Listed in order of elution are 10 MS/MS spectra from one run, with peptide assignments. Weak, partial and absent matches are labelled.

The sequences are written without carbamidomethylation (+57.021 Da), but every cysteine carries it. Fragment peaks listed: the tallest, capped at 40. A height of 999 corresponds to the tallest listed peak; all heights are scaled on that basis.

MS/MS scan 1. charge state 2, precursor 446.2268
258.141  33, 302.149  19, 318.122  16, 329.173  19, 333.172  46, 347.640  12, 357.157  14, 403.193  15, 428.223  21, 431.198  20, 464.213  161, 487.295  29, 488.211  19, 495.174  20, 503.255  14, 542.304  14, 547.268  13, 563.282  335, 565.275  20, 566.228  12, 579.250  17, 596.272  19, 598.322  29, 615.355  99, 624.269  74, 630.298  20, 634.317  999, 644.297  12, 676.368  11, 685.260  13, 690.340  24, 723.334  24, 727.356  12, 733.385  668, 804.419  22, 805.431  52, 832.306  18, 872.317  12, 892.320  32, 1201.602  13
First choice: SAVAVMEGK, 0.99
Peak assignments:
258.141  33 <b3>, 302.149  19 <internal-AVM>, 318.122  16 <?>, 329.173  19 <b4>, 333.172  46 <y3>, 347.640  12 <?>, 357.157  14 <?>, 403.193  15 <?>, 428.223  21 <?>, 431.198  20 <?>, 464.213  161 <y4>, 487.295  29 <?>, 488.211  19 <?>, 495.174  20 <?>, 503.255  14 <?>, 542.304  14 <?>, 547.268  13 <?>, 563.282  335 <y5>, 565.275  20 <?>, 566.228  12 <?>, 579.250  17 <?>, 596.272  19 <?>, 598.322  29 <?>, 615.355  99 <?>, 624.269  74 <?>, 630.298  20 <?>, 634.317  999 <y6>, 644.297  12 <?>, 676.368  11 <?>, 685.260  13 <?>, 690.340  24 <?>, 723.334  24 <?>, 727.356  12 <?>, 733.385  668 <y7>, 804.419  22 <y8>, 805.431  52 <?>, 832.306  18 <?>, 872.317  12 <?>, 892.320  32 <?>, 1201.602  13 <?>

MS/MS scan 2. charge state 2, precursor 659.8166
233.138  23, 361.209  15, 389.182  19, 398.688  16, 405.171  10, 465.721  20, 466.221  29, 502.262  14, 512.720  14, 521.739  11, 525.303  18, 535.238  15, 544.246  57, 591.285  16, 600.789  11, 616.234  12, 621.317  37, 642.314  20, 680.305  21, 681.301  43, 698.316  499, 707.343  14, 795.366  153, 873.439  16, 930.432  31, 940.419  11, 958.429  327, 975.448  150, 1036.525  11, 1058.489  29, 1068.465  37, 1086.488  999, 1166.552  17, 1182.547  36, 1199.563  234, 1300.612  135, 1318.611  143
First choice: RPASNGDPYQIT, 0.90
Peak assignments:
233.138  23 <?>, 361.209  15 <y3>, 389.182  19 <b8-H2O(2+)>, 398.688  16 <?>, 405.171  10 <?>, 465.721  20 <?>, 466.221  29 <?>, 502.262  14 <internal-PYQI>, 512.720  14 <?>, 521.739  11 <?>, 525.303  18 <?>, 535.238  15 <b10-NH3(2+)>, 544.246  57 <?>, 591.285  16 <b11-H2O(2+)>, 600.789  11 <?>, 616.234  12 <?>, 621.317  37 <y5>, 642.314  20 <?>, 680.305  21 <b7-H2O>, 681.301  43 <?>, 698.316  499 <b7>, 707.343  14 <?>, 795.366  153 <b8>, 873.439  16 <?>, 930.432  31 <a9>, 940.419  11 <b9-H2O>, 958.429  327 <b9>, 975.448  150 <?>, 1036.525  11 <?>, 1058.489  29 <a10>, 1068.465  37 <?>, 1086.488  999 <b10>, 1166.552  17 <?>, 1182.547  36 <b11-NH3>, 1199.563  234 <b11>, 1300.612  135 <?>, 1318.611  143 <?>

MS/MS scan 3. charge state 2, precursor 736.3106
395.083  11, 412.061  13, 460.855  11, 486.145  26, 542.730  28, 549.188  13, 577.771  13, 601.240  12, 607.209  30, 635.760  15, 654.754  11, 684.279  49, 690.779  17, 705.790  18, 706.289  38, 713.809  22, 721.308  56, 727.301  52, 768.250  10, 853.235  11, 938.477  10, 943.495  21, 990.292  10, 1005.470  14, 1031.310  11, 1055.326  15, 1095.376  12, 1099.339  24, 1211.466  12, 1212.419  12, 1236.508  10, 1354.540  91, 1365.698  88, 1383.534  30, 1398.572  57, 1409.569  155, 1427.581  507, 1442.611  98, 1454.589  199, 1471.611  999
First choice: TTGESPSQEEIIK, carrying an iron(III) ion in place of three protons (+52.911 Da) at an undetermined site, 0.40
Peak assignments:
395.083  11 <?>, 412.061  13 <?>, 460.855  11 <?>, 486.145  26 <?>, 542.730  28 <?>, 549.188  13 <?>, 577.771  13 <?>, 601.240  12 <?>, 607.209  30 <?>, 635.760  15 <?>, 654.754  11 <?>, 684.279  49 <y5>, 690.779  17 <?>, 705.790  18 <?>, 706.289  38 <?>, 713.809  22 <?>, 721.308  56 <?>, 727.301  52 <prec-H2O(2+)>, 768.250  10 <?>, 853.235  11 <?>, 938.477  10 <?>, 943.495  21 <?>, 990.292  10 <?>, 1005.470  14 <?>, 1031.310  11 <?>, 1055.326  15 <?>, 1095.376  12 <?>, 1099.339  24 <b10>, 1211.466  12 <?>, 1212.419  12 <b11>, 1236.508  10 <?>, 1354.540  91 <?>, 1365.698  88 <?>, 1383.534  30 <?>, 1398.572  57 <?>, 1409.569  155 <?>, 1427.581  507 <?>, 1442.611  98 <?>, 1454.589  199 <?>, 1471.611  999 <prec>

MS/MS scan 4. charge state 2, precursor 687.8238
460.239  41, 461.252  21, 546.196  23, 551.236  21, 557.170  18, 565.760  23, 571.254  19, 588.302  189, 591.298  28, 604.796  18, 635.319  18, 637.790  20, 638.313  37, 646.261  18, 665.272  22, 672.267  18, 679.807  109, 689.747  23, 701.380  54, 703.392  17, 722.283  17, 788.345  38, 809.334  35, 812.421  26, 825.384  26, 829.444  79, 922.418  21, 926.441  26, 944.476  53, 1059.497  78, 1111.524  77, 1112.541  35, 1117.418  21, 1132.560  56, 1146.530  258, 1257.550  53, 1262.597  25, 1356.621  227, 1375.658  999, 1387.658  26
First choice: VESDDQIQDGLR, 0.90
Peak assignments:
460.239  41 <y4>, 461.252  21 <?>, 546.196  23 <b5>, 551.236  21 <?>, 557.170  18 <?>, 565.760  23 <?>, 571.254  19 <?>, 588.302  189 <y5>, 591.298  28 <?>, 604.796  18 <?>, 635.319  18 <?>, 637.790  20 <?>, 638.313  37 <?>, 646.261  18 <?>, 665.272  22 <?>, 672.267  18 <?>, 679.807  109 <?>, 689.747  23 <?>, 701.380  54 <y6>, 703.392  17 <?>, 722.283  17 <?>, 788.345  38 <?>, 809.334  35 <?>, 812.421  26 <y7-NH3>, 825.384  26 <?>, 829.444  79 <y7>, 922.418  21 <?>, 926.441  26 <?>, 944.476  53 <y8>, 1059.497  78 <y9>, 1111.524  77 <?>, 1112.541  35 <?>, 1117.418  21 <?>, 1132.560  56 <?>, 1146.530  258 <y10>, 1257.550  53 <y11-H2O>, 1262.597  25 <?>, 1356.621  227 <?>, 1375.658  999 <?>, 1387.658  26 <?>

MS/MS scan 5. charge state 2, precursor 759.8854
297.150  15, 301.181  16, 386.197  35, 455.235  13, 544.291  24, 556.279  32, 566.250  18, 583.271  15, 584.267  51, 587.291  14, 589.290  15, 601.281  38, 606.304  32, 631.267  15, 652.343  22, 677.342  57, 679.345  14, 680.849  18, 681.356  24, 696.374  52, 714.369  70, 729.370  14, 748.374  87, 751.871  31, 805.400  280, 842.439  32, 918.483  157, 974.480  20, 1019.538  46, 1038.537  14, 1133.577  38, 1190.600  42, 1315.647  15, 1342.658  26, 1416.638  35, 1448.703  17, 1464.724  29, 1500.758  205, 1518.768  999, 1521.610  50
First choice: ASGLGNTLGAASDTVGK, 0.99
Peak assignments:
297.150  15 <?>, 301.181  16 <?>, 386.197  35 <b5>, 455.235  13 <?>, 544.291  24 <?>, 556.279  32 <?>, 566.250  18 <?>, 583.271  15 <b7-H2O>, 584.267  51 <b7-NH3>, 587.291  14 <y13-NH3(2+)>, 589.290  15 <y6-NH3>, 601.281  38 <b7>, 606.304  32 <y6>, 631.267  15 <?>, 652.343  22 <y14(2+)>, 677.342  57 <y7>, 679.345  14 <?>, 680.849  18 <y15(2+)>, 681.356  24 <y15(2+) 13C>, 696.374  52 <b8-H2O>, 714.369  70 <b8>, 729.370  14 <?>, 748.374  87 <y8>, 751.871  31 <?>, 805.400  280 <y9>, 842.439  32 <b10>, 918.483  157 <y10>, 974.480  20 <?>, 1019.538  46 <y11>, 1038.537  14 <?>, 1133.577  38 <y12>, 1190.600  42 <y13>, 1315.647  15 <b15>, 1342.658  26 <?>, 1416.638  35 <?>, 1448.703  17 <?>, 1464.724  29 <?>, 1500.758  205 <?>, 1518.768  999 <prec>, 1521.610  50 <?>

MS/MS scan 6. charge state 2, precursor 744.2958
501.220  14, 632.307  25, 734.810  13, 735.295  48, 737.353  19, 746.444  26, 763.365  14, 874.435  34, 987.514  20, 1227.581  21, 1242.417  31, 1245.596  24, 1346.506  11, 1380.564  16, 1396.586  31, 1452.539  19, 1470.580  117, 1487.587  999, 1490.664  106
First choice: AAEEASIDCELVK plus an iron(III) ion in place of three protons (+52.911 Da), site not determined, 0.40
Peak assignments:
501.220  14 <?>, 632.307  25 <?>, 734.810  13 <?>, 735.295  48 <prec-H2O(2+)>, 737.353  19 <?>, 746.444  26 <?>, 763.365  14 <y6>, 874.435  34 <?>, 987.514  20 <?>, 1227.581  21 <?>, 1242.417  31 <b11>, 1245.596  24 <?>, 1346.506  11 <?>, 1380.564  16 <?>, 1396.586  31 <?>, 1452.539  19 <?>, 1470.580  117 <?>, 1487.587  999 <prec>, 1490.664  106 <?>

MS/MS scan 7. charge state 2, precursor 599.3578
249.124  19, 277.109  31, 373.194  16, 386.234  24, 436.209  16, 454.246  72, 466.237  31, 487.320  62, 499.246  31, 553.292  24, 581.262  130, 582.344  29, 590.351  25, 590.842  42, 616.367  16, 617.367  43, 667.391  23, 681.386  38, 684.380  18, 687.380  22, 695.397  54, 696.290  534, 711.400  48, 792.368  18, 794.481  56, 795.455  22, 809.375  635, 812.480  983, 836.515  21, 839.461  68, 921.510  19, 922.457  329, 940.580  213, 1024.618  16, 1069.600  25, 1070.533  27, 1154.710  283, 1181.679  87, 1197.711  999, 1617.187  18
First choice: [Carbamyl]-TLKPVEQVLK, 0.85
Peak assignments:
249.124  19 <?>, 277.109  31 <?>, 373.194  16 <?>, 386.234  24 <b3>, 436.209  16 <?>, 454.246  72 <?>, 466.237  31 <?>, 487.320  62 <y4>, 499.246  31 <?>, 553.292  24 <internal-PVEQV>, 581.262  130 <?>, 582.344  29 <?>, 590.351  25 <prec-H2O(2+)>, 590.842  42 <prec-NH3(2+)>, 616.367  16 <y5>, 617.367  43 <?>, 667.391  23 <?>, 681.386  38 <?>, 684.380  18 <?>, 687.380  22 <?>, 695.397  54 <?>, 696.290  534 <?>, 711.400  48 <b6>, 792.368  18 <?>, 794.481  56 <y7-H2O>, 795.455  22 <y7-NH3>, 809.375  635 <?>, 812.480  983 <y7>, 836.515  21 <?>, 839.461  68 <b7>, 921.510  19 <b8-NH3>, 922.457  329 <?>, 940.580  213 <y8>, 1024.618  16 <?>, 1069.600  25 <?>, 1070.533  27 <?>, 1154.710  283 <?>, 1181.679  87 <?>, 1197.711  999 <prec>, 1617.187  18 <?>

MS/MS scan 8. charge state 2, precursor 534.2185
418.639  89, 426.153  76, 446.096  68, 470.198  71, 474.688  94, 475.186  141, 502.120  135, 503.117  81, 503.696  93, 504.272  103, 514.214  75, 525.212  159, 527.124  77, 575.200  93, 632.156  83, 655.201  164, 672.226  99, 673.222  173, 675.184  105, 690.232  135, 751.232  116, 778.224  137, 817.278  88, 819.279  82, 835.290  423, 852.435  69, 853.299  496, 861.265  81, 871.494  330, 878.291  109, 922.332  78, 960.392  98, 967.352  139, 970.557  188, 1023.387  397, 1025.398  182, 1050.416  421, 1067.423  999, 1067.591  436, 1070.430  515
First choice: TLYDEFVK and an iron(III) ion in place of three protons (+52.911 Da), position not fixed by the fragments, 0.90
Peak assignments:
418.639  89 <y6-NH3(2+)>, 426.153  76 <?>, 446.096  68 <?>, 470.198  71 <?>, 474.688  94 <y7-H2O(2+)>, 475.186  141 <y7-NH3(2+)>, 502.120  135 <?>, 503.117  81 <?>, 503.696  93 <?>, 504.272  103 <?>, 514.214  75 <?>, 525.212  159 <prec-H2O(2+)>, 527.124  77 <?>, 575.200  93 <y4>, 632.156  83 <?>, 655.201  164 <?>, 672.226  99 <y5-H2O>, 673.222  173 <?>, 675.184  105 <b5>, 690.232  135 <y5>, 751.232  116 <?>, 778.224  137 <?>, 817.278  88 <?>, 819.279  82 <?>, 835.290  423 <y6-H2O>, 852.435  69 <?>, 853.299  496 <y6>, 861.265  81 <?>, 871.494  330 <?>, 878.291  109 <?>, 922.332  78 <?>, 960.392  98 <?>, 967.352  139 <?>, 970.557  188 <?>, 1023.387  397 <?>, 1025.398  182 <?>, 1050.416  421 <?>, 1067.423  999 <prec>, 1067.591  436 <?>, 1070.430  515 <?>

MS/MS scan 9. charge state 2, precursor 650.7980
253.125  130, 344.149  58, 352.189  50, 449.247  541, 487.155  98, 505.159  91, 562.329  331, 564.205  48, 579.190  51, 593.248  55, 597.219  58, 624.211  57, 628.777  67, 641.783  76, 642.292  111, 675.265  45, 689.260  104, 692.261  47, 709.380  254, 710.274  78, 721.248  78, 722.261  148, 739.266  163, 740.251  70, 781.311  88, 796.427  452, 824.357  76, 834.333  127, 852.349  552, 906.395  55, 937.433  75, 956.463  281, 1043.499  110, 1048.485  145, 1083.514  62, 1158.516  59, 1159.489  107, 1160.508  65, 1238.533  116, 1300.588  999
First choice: AADSCSFIPVPH, 0.99
Peak assignments:
253.125  130 <y2>, 344.149  58 <?>, 352.189  50 <y3>, 449.247  541 <y4>, 487.155  98 <b5-H2O>, 505.159  91 <b5>, 562.329  331 <y5>, 564.205  48 <?>, 579.190  51 <?>, 593.248  55 <?>, 597.219  58 <?>, 624.211  57 <?>, 628.777  67 <?>, 641.783  76 <prec-H2O(2+)>, 642.292  111 <prec-NH3(2+)>, 675.265  45 <?>, 689.260  104 <?>, 692.261  47 <?>, 709.380  254 <?>, 710.274  78 <?>, 721.248  78 <b7-H2O>, 722.261  148 <?>, 739.266  163 <b7>, 740.251  70 <?>, 781.311  88 <?>, 796.427  452 <y7>, 824.357  76 <a8>, 834.333  127 <b8-H2O>, 852.349  552 <b8>, 906.395  55 <?>, 937.433  75 <?>, 956.463  281 <y8>, 1043.499  110 <y9>, 1048.485  145 <b10>, 1083.514  62 <?>, 1158.516  59 <y10>, 1159.489  107 <?>, 1160.508  65 <?>, 1238.533  116 <?>, 1300.588  999 <prec>

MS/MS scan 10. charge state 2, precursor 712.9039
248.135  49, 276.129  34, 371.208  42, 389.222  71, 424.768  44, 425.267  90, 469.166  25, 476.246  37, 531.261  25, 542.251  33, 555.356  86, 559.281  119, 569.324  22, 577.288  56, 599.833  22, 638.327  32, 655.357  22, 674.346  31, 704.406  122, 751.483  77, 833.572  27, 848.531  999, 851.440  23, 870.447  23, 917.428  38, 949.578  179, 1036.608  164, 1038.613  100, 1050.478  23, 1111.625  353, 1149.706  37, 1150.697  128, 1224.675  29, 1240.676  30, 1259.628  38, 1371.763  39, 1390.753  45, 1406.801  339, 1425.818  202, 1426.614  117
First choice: QFLSTPPVPGLLR, 0.99
Peak assignments:
248.135  49 <a2>, 276.129  34 <b2>, 371.208  42 <b3-H2O>, 389.222  71 <b3>, 424.768  44 <y8(2+)>, 425.267  90 <?>, 469.166  25 <?>, 476.246  37 <b4>, 531.261  25 <?>, 542.251  33 <?>, 555.356  86 <y5>, 559.281  119 <b5-H2O>, 569.324  22 <?>, 577.288  56 <b5>, 599.833  22 <?>, 638.327  32 <?>, 655.357  22 <?>, 674.346  31 <b6>, 704.406  122 <prec-NH3(2+)>, 751.483  77 <y7>, 833.572  27 <?>, 848.531  999 <y8>, 851.440  23 <?>, 870.447  23 <?>, 917.428  38 <?>, 949.578  179 <y9>, 1036.608  164 <y10>, 1038.613  100 <?>, 1050.478  23 <?>, 1111.625  353 <?>, 1149.706  37 <y11>, 1150.697  128 <?>, 1224.675  29 <?>, 1240.676  30 <?>, 1259.628  38 <?>, 1371.763  39 <?>, 1390.753  45 <?>, 1406.801  339 <?>, 1425.818  202 <?>, 1426.614  117 <?>

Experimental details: The sample was prepared from Periconia digitata. Sample conditions: strain: Y3 (CNCM I-4278); material: mycelium. Proteins were digested with trypsin. MS/MS acquired on timsTOF Pro.